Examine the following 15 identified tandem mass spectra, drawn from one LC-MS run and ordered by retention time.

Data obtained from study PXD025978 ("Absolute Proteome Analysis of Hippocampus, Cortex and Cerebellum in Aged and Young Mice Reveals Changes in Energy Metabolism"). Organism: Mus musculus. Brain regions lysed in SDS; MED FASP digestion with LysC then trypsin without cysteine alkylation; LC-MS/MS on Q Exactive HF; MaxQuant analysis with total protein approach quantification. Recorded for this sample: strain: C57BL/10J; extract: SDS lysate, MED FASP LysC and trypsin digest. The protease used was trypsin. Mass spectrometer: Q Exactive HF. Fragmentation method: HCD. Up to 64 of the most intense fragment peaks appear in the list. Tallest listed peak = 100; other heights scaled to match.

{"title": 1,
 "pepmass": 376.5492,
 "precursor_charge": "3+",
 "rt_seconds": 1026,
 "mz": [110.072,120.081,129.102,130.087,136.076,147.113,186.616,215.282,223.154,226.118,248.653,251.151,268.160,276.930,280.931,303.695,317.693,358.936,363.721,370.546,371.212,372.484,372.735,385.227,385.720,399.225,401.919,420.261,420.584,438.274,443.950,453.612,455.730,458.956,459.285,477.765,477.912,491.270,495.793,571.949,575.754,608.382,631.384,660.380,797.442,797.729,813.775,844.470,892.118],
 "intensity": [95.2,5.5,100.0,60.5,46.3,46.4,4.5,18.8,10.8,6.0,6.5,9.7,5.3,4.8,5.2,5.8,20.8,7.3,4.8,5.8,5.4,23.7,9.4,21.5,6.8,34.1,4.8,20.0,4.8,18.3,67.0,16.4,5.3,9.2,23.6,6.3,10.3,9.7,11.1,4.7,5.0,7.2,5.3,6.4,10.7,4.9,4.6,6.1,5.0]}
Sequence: HLQRVYPSK [almost certain]
Intensity explained: 56% | Backbone bonds with an ion: 6 of 8
Annotation: 147.113 y1+ +K, 495.793 y8++, 251.151 b2+ +HL, 268.160 b4++ +QR, 317.693 b5++ +V, 797.442 b6+ +Y, 399.225 b6++, 491.270 b8++ +PS, 129.102 y1-H2O+, 130.087 y1-NH3+, 223.154 a2+, 370.546 precursor-H2O+++, 110.072 imm H, 136.076 imm Y

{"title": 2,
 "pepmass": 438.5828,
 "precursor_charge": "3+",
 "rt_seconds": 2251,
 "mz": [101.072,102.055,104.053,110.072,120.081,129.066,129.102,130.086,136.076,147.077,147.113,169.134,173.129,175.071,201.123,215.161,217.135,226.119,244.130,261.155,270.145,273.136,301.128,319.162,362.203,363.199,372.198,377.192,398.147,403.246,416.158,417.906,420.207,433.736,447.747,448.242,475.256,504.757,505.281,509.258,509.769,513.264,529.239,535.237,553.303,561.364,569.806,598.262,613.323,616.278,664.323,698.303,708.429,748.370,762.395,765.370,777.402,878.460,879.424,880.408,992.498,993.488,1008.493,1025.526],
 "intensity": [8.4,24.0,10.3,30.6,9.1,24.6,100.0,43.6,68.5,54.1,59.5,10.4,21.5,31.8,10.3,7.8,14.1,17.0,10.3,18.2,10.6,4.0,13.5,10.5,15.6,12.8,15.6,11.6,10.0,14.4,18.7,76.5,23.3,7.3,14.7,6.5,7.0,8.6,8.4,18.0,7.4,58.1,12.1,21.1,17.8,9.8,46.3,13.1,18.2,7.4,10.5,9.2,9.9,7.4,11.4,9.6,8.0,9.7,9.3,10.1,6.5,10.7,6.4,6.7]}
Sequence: NTRHPFLTSLK [almost certain]
Intensity explained: 28% | Backbone bonds with an ion: 6 of 10
Annotation: 147.113 y1+ +K, 561.364 y5+, 708.429 y6+ +F, 403.246 y7++ +P, 372.198 b3+ +NTR, 509.258 b4+ +H, 377.192 b6++ +PF, 433.736 b7++ +L, 129.102 y1-H2O+, 130.086 y1-NH3+, 475.256 b8-H2O++, 110.072 imm H, 120.081 imm F
Looks chimeric with: HYDLSYDTGDK (3+, m/z 438.53): 301.128 b2+, 319.162 y3+, 416.158 b3+, 420.207 y4+, 529.239 b4+, 535.237 y5+, 698.303 y6+

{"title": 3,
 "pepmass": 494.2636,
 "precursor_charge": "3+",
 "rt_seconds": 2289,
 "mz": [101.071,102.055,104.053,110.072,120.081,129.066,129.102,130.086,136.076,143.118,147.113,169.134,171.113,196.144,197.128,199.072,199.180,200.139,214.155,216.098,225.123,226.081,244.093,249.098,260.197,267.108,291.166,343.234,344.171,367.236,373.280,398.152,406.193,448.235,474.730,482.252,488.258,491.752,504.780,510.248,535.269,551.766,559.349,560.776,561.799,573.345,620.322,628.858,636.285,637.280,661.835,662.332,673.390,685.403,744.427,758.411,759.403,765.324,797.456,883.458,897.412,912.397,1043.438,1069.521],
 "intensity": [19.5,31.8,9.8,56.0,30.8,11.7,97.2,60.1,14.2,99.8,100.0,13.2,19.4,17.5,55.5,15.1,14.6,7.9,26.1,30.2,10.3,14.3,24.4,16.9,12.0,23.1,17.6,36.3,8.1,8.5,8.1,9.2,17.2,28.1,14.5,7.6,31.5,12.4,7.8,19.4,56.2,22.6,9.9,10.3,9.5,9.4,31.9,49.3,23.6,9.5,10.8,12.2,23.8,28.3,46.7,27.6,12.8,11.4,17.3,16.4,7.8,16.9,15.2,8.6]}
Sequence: QLGISSHENATPVK [almost certain]
Intensity explained: 44% | Backbone bonds with an ion: 7 of 13
Annotation: 147.113 y1+ +K, 343.234 y3+ +PV, 758.411 y7+, 448.235 y8++ +H, 491.752 y9++ +S, 1069.521 y10+ +S, 535.269 y10++, 620.322 y12++ +GI, 129.102 y1-H2O+, 130.086 y1-NH3+, 225.123 b2-NH3+, 474.730 b9-H2O++, 510.248 b10-H2O++, 560.776 b11-H2O++, 101.071 a1+, 214.155 a2+, 488.258 precursor-H2O+++, 102.055 imm E, 110.072 imm H

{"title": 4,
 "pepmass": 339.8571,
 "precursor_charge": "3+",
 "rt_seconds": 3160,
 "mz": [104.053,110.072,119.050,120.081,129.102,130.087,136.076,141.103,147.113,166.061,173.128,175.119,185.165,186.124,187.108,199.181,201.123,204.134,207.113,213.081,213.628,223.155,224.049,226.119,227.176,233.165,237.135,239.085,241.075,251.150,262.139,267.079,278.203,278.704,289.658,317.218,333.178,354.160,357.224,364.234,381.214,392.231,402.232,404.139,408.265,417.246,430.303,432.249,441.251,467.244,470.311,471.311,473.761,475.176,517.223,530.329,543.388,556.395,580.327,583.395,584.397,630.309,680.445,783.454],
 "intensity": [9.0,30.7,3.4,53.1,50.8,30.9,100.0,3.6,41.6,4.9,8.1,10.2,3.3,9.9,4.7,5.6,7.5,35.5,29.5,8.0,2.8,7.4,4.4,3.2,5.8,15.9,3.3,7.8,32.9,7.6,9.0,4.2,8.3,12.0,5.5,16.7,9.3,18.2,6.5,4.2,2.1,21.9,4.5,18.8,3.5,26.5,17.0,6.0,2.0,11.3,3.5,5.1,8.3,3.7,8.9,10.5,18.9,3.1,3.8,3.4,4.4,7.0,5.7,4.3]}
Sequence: AYCHILLGK [almost certain]
Intensity explained: 68% | Backbone bonds with an ion: 8 of 8
Annotation: 147.113 y1+ +K, 204.134 y2+ +G, 317.218 y3+ +L, 430.303 y4+ +L, 543.388 y5+ +I, 680.445 y6+ +H, 783.454 y7+ +C, 392.231 y7++, 473.761 y8++ +Y, 475.176 b4+, 129.102 y1-H2O+, 130.087 y1-NH3+, 186.124 y2-H2O+, 187.108 y2-NH3+, 207.113 a2+, 199.181 internal IL-CO, 213.081 internal CH-CO, 223.155 internal HI-CO, 227.176 internal IL, 239.085 internal YC-CO, 241.075 internal CH, 251.150 internal HI, 267.079 internal YC, 354.160 internal CHI, 364.234 internal HIL, 404.139 internal YCH, 467.244 internal CHIL, 517.223 internal YCHI, 110.072 imm H, 136.076 imm Y
Looks chimeric with: SLRLLVADK (3+, m/z 338.88): 201.123 b2+, 262.139 y2+, 333.178 y3+, 357.224 b3+, 470.311 b4+, 583.395 b5+

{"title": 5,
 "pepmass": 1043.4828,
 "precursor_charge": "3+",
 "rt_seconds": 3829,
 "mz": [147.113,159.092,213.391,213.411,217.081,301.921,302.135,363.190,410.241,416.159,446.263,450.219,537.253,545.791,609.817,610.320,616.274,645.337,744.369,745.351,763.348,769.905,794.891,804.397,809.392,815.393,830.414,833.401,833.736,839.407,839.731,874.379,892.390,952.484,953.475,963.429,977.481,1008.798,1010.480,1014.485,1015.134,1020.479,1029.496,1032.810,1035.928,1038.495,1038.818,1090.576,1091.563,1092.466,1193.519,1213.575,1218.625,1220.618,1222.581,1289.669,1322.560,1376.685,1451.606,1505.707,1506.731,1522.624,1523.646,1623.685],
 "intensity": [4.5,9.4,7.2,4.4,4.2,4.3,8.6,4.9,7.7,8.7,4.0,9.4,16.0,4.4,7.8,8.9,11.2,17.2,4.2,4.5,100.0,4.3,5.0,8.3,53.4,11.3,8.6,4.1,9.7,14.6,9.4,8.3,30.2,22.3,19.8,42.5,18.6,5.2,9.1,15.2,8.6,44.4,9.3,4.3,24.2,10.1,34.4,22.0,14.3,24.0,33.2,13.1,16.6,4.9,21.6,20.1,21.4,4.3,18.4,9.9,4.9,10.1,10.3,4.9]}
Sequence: SFTRGPYPALQASETAEETEAEPESSSEK [almost certain]
Intensity explained: 60% | Backbone bonds with an ion: 19 of 28
Annotation: 147.113 y1+ +K, 363.190 y3+ +SE, 450.219 y4+ +S, 537.253 y5+ +S, 763.348 y7+ +PE, 892.390 y8+ +E, 963.429 y9+ +A, 1092.466 y10+ +E, 1193.519 y11+ +T, 1322.560 y12+ +E, 1451.606 y13+ +E, 1522.624 y14+ +A, 1623.685 y15+ +T, 809.392 b7+, 977.481 b9+ +PA, 1090.576 b10+ +L, 545.791 b10++, 1218.625 b11+ +Q, 609.817 b11++, 1289.669 b12+ +A, 645.337 b12++, 1376.685 b13+ +S, 839.407 b16++ +ETA, 874.379 y8-H2O+, 744.369 b14-H2O++, 794.891 b15-H2O++, 830.414 b16-H2O++, 1010.480 b19-NH3++, 217.081 internal SE, 302.135 internal ETA, 410.241 internal PALQ, 610.320 b11++ 13C

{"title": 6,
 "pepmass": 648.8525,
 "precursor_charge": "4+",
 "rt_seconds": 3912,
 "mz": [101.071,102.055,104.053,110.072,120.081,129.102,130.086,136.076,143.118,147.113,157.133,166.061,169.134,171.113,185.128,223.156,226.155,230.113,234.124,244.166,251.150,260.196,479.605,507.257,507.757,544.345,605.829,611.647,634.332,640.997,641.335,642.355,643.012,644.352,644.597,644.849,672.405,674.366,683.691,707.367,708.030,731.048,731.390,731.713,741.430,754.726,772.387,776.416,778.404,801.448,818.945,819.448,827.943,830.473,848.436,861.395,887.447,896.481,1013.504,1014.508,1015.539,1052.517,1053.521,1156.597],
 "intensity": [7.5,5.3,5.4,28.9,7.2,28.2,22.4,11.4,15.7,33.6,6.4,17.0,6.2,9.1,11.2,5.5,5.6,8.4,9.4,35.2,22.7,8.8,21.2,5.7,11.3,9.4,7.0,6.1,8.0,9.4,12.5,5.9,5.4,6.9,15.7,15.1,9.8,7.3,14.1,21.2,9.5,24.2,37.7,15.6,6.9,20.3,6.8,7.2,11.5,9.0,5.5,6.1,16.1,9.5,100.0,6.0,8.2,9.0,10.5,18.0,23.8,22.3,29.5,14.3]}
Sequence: GDRIISVNSVDLRAASHEQAAAALK [almost certain]
Intensity explained: 45% | Backbone bonds with an ion: 13 of 24
Annotation: 147.113 y1+ +K, 260.196 y2+ +L, 544.345 y6+, 672.405 y7+ +Q, 801.448 y8+ +E, 479.605 y14+++, 776.416 y15++ +D, 642.355 b6+, 741.430 b7+ +V, 1156.597 b11+, 827.943 b16++, 896.481 b17++ +H, 640.997 b18+++ +E, 683.691 b19+++ +Q, 707.367 b20+++ +A, 731.048 b21+++ +A, 754.726 b22+++ +A, 778.404 b23+++ +A, 129.102 y1-H2O+, 130.086 y1-NH3+, 818.945 b16-H2O++, 644.352 precursor-H2O++++, 644.597 precursor-NH3++++, 230.113 internal AAS, 101.071 imm Q, 102.055 imm E, 110.072 imm H, 641.335 b18+++ 13C, 644.849 precursor-NH3++++ 13C, 819.448 b16-H2O++ 13C

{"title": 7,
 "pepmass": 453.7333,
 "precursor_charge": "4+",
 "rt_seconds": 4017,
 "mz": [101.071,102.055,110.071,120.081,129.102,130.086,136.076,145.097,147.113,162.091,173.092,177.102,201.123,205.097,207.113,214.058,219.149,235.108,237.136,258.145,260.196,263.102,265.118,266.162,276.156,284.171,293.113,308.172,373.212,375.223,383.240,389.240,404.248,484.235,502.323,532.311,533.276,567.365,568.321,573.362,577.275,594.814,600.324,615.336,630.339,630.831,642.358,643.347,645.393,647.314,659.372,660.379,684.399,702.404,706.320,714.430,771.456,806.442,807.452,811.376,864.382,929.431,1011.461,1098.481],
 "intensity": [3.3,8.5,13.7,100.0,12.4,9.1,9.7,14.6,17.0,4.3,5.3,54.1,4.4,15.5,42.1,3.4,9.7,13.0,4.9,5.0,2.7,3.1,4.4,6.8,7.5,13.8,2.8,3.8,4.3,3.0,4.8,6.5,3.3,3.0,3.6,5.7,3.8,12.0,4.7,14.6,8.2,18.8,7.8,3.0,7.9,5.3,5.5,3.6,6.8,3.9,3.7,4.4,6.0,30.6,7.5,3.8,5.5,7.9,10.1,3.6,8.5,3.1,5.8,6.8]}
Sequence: SFFRASDETGFIAVHK [almost certain]
Intensity explained: 43% | Backbone bonds with an ion: 8 of 15
Annotation: 147.113 y1+ +K, 284.171 y2+ +H, 383.240 y3+ +V, 567.365 y5+ +IA, 714.430 y6+ +F, 771.456 y7+ +G, 235.108 b2+ +SF, 811.376 b7+, 1098.481 b10+ +ETG, 129.102 y1-H2O+, 130.086 y1-NH3+, 266.162 y2-H2O+, 207.113 a2+, 308.172 internal AVH, 102.055 imm E, 110.071 imm H, 120.081 imm F
Looks chimeric with: GFEALIEK (2+, m/z 453.75): 205.097 b2+, 276.156 y2+, 389.240 y3+, 502.323 y4+, 573.362 y5+, 702.404 y6+

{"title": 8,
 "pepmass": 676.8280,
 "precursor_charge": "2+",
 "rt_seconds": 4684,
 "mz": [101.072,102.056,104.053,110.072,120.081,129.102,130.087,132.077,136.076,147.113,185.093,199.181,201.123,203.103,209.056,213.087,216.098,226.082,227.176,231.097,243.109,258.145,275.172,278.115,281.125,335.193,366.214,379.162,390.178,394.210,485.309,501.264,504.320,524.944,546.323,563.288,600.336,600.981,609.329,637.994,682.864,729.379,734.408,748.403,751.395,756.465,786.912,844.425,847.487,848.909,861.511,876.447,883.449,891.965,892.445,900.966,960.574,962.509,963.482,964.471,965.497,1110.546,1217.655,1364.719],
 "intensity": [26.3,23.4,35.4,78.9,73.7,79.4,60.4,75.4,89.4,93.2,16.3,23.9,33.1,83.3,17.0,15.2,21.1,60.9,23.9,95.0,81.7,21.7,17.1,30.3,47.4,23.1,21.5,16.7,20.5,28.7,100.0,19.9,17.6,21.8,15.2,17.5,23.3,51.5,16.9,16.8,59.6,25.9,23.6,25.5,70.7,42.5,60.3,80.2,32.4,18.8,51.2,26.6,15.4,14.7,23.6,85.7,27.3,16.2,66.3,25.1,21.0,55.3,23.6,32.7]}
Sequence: NQFSFEDPLQK [almost certain]
Intensity explained: 33% | Backbone bonds with an ion: 8 of 10
Annotation: 147.113 y1+ +K, 275.172 y2+ +Q, 485.309 y4+ +PL, 600.336 y5+ +D, 729.379 y6+ +E, 876.447 y7+ +F, 963.482 y8+ +S, 1110.546 y9+ +F, 243.109 b2+ +NQ, 390.178 b3+ +F, 129.102 y1-H2O+, 130.087 y1-NH3+, 258.145 y2-NH3+, 226.082 b2-NH3+, 101.072 imm Q, 102.056 imm E, 120.081 imm F

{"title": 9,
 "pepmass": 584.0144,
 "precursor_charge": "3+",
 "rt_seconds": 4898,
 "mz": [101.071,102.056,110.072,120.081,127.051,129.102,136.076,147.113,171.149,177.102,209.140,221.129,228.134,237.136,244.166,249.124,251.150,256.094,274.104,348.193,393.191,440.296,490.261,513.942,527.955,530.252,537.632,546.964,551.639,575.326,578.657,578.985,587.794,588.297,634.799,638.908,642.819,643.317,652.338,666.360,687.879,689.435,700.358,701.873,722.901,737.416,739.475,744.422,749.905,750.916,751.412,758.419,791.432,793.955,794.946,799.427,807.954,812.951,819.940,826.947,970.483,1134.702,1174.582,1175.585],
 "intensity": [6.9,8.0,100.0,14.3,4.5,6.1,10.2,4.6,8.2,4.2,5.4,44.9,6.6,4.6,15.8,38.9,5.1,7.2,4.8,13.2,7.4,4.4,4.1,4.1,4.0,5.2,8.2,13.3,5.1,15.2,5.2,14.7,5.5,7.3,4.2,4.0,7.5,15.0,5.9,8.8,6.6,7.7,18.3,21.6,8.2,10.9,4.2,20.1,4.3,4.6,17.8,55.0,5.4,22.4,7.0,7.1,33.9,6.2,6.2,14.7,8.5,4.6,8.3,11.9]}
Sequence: GSEVTLLVQRGGLPVPK [highly likely]
Intensity explained: 12% | Backbone bonds with an ion: 5 of 16
Annotation: 147.113 y1+ +K, 244.166 y2+ +P, 638.908 y12++, 689.435 y13++ +T, 274.104 b3+ +GSE, 129.102 y1-H2O+, 127.051 b2-H2O+, 256.094 b3-H2O+, 793.955 b16-NH3++, 101.071 imm Q, 102.056 imm E

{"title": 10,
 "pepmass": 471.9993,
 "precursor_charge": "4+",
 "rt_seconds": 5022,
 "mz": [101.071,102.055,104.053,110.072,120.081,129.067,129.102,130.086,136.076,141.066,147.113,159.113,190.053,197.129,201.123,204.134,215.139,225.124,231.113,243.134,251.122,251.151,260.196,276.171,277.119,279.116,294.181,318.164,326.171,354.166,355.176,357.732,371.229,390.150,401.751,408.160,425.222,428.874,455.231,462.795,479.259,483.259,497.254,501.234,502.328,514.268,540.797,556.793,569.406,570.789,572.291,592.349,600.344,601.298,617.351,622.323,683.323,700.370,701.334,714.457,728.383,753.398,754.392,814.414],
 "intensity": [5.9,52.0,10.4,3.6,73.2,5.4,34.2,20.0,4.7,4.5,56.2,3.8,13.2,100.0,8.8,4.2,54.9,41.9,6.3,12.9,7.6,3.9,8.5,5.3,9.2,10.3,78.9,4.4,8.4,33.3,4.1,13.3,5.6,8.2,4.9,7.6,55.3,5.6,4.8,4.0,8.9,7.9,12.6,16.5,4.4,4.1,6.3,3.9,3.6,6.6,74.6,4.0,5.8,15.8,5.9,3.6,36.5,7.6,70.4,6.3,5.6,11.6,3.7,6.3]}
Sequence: KDETYRSLFQDLELK [highly likely]
Intensity explained: 29% | Backbone bonds with an ion: 6 of 14
Annotation: 147.113 y1+ +K, 260.196 y2+ +L, 502.328 y4+ +LE, 617.351 y5+ +D, 497.254 b8++, 570.789 b9++ +F, 129.102 y1-H2O+, 130.086 y1-NH3+, 371.229 y3-H2O+, 728.383 y6-NH3+, 683.323 b11-H2O++, 101.071 imm Q, 102.055 imm E, 120.081 imm F, 136.076 imm Y

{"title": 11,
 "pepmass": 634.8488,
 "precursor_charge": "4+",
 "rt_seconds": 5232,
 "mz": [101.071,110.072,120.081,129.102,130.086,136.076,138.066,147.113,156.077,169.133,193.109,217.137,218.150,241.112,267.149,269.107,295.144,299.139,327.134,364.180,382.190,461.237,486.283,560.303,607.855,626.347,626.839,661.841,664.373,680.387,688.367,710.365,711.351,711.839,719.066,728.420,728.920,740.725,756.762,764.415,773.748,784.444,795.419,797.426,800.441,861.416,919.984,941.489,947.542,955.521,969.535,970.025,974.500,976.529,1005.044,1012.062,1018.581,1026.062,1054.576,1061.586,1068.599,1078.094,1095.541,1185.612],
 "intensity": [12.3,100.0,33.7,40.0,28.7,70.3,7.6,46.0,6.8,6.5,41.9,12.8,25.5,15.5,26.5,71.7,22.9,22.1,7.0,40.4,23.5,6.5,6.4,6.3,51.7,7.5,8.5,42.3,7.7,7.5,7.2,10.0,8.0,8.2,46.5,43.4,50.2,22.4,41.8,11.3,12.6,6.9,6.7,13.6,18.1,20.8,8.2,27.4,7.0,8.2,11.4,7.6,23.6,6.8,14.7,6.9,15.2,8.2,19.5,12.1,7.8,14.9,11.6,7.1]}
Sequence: HMLPTVLRMAGDPVANVRFNVAK [highly likely]
Intensity explained: 55% | Backbone bonds with an ion: 10 of 22
Annotation: 147.113 y1+ +K, 218.150 y2+ +A, 947.542 y8+, 1018.581 y9+ +A, 607.855 y11++ +PV, 1078.094 y20++, 719.066 y20+++, 756.762 y21+++ +L, 800.441 y22+++ +M, 269.107 b2+ +HM, 382.190 b3+ +L, 661.841 b12++, 710.365 b13++ +P, 795.419 b15++ +VA, 740.725 b20+++, 773.748 b21+++ +V, 797.426 b22+++ +A, 129.102 y1-H2O+, 130.086 y1-NH3+, 364.180 b3-H2O+, 461.237 b4-H2O+, 1061.586 b9-H2O+, 241.112 a2+, 110.072 imm H, 120.081 imm F

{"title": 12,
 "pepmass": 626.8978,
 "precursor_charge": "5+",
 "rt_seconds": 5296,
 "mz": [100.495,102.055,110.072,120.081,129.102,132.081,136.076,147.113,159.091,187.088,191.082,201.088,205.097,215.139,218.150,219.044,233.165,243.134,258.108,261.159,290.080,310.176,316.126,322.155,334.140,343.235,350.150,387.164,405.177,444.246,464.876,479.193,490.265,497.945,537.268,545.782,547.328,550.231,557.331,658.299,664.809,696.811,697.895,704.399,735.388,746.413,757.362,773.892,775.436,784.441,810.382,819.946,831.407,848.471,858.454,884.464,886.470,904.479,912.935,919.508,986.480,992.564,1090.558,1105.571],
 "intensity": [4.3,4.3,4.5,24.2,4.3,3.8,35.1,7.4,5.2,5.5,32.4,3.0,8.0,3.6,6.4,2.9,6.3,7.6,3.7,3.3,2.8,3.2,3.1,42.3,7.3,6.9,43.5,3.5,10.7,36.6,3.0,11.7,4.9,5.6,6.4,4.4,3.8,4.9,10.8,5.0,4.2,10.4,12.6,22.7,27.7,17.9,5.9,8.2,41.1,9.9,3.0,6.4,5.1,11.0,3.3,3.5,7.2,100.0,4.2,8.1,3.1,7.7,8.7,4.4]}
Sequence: YQHTGAVLDCAFYDPTHAWSGGLDHQLK [highly likely]
Intensity explained: 15% | Backbone bonds with an ion: 7 of 27
Annotation: 147.113 y1+ +K, 773.892 y14++, 831.407 y15++ +D, 912.935 y16++ +Y, 986.480 y17++ +F, 658.299 b6+, 757.362 b7+ +V, 129.102 y1-H2O+, 110.072 imm H, 120.081 imm F, 136.076 imm Y, 159.091 imm W
Looks chimeric with: YWEAFLPEAK (2+, m/z 627.31): 218.150 y2+, 350.150 b2+, 444.246 y4+, 479.193 b3+, 550.231 b4+, 557.331 y5+, 704.399 y6+, 775.436 y7+, 810.382 b6+, 904.479 y8+, 1090.558 y9+

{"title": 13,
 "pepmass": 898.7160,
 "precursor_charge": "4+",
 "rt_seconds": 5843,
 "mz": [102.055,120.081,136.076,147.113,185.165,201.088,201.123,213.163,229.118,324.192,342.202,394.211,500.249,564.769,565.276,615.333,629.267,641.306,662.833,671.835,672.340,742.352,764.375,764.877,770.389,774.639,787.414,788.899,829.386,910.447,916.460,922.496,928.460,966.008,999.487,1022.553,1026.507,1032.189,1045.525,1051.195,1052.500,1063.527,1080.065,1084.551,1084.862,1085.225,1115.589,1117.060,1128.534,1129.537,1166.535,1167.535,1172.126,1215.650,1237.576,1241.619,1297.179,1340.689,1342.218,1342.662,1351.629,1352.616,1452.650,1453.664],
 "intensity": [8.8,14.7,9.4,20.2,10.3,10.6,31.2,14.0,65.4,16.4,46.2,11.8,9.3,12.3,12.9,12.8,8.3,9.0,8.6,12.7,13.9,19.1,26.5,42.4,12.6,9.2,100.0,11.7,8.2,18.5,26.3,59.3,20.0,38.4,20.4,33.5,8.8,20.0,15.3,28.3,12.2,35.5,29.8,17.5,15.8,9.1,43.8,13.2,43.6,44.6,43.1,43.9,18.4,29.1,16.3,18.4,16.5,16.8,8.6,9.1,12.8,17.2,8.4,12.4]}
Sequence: EVIVGPDTTSYSLADLSPSTHYSARIQALSGSLR [highly likely]
Intensity explained: 37% | Backbone bonds with an ion: 13 of 33
Annotation: 922.496 y17++, 615.333 y17+++, 966.008 y18++ +S, 1022.553 y19++ +L, 1080.065 y20++ +D, 1115.589 y21++ +A, 1172.126 y22++ +L, 1215.650 y23++ +S, 1297.179 y24++ +Y, 1340.689 y25++ +S, 1032.189 y29+++, 1051.195 y30+++ +G, 229.118 b2+ +EV, 342.202 b3+ +I, 324.192 b3-H2O+, 102.055 a1+, 201.123 a2+, 136.076 imm Y
Looks chimeric with: AYHEQLSVAEITNACFEPANQMVK (3+, m/z 898.43): 147.113 y1+, 629.267 b5+, 742.352 b6+, 787.414 y7+, 829.386 b7+, 916.460 y8+, 928.460 b8+, 999.487 b9+, 1063.527 y9+, 1128.534 b10+, 1166.535 y10+, 1237.576 y11+, 1241.619 b11+, 1342.662 b12+

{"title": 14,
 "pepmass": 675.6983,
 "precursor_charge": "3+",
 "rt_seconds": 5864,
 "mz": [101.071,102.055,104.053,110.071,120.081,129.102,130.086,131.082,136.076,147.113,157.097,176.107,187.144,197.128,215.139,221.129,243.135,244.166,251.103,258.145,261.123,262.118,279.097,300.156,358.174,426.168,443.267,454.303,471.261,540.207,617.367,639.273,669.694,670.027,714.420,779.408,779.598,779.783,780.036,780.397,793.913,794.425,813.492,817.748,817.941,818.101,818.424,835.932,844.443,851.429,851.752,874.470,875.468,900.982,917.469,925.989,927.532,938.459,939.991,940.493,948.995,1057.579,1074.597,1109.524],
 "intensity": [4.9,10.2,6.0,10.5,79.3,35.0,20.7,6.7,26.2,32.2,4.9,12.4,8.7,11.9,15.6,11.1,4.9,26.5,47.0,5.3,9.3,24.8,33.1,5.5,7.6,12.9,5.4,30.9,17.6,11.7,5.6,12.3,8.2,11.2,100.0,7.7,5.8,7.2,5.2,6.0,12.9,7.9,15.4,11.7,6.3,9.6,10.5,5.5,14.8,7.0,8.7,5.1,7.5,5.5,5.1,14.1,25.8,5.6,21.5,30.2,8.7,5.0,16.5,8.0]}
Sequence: [-17.0265]-QLLTYIRSAVTRNYSEK [highly likely]
Intensity explained: 29% | Backbone bonds with an ion: 5 of 16
Annotation: 147.113 y1+ +K, 793.913 y13++, 844.443 y14++ +T, 900.982 y15++ +L, 875.468 b15++, 939.991 b16++ +E, 129.102 y1-H2O+, 130.086 y1-NH3+, 258.145 y2-H2O+, 835.932 y14-NH3++, 471.261 b8-NH3++, 197.128 a2+, 669.694 precursor-H2O+++, 670.027 precursor-NH3+++, 101.071 imm Q, 102.055 imm E, 136.076 imm Y, 940.493 b16++ 13C

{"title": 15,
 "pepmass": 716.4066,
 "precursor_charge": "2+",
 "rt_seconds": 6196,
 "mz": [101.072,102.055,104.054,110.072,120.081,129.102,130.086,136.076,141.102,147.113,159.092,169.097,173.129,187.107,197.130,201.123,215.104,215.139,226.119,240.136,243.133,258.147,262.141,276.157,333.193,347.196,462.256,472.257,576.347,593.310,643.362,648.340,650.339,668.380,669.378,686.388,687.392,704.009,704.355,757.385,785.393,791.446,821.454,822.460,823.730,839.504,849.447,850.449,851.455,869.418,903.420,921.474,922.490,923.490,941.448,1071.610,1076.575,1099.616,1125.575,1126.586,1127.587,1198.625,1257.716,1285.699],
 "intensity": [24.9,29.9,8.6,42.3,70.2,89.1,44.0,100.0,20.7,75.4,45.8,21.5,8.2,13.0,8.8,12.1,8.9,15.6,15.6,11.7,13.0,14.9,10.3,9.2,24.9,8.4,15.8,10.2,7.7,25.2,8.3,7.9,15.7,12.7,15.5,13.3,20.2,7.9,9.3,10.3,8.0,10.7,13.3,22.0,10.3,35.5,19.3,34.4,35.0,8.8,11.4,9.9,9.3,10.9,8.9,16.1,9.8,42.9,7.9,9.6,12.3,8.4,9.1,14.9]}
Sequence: DVLERLLPYWK [highly likely]
Intensity explained: 44% | Backbone bonds with an ion: 4 of 10
Annotation: 147.113 y1+ +K, 333.193 y2+ +W, 593.310 y4+ +PY, 215.104 b2+ +DV, 839.504 b7+, 1099.616 b9+ +PY, 1285.699 b10+ +W, 643.362 b10++, 129.102 y1-H2O+, 130.086 y1-NH3+, 822.460 b7-NH3+, 187.107 a2+, 102.055 imm E, 136.076 imm Y, 159.092 imm W